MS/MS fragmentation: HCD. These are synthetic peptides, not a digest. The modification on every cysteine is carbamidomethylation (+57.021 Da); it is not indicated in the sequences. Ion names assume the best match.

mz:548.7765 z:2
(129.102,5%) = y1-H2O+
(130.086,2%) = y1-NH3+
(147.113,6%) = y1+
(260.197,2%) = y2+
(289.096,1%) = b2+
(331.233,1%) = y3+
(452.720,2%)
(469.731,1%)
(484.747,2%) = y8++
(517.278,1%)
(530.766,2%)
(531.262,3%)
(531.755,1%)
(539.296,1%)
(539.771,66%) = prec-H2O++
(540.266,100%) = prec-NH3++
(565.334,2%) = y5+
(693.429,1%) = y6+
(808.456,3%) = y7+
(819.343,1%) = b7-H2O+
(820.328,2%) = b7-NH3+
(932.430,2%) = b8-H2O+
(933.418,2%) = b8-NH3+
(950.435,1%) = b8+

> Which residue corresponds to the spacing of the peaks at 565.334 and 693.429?
Observed 128.095, residue mass 128.095, matched to lysine (K).

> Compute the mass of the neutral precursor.
Take the m/z, subtract 1.00728, multiply what remains by 2, and you get 1095.538 Da.

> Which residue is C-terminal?
Lysine, symbol K.

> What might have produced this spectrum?
#1 QCDKSFALK (confidence 99%)

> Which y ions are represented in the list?
y1, y2, y3, y5, y6, y7 and y8.

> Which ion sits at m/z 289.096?
Peak at m/z 289.096, assigned b2+: the first 2 residues (QC), charge 1+.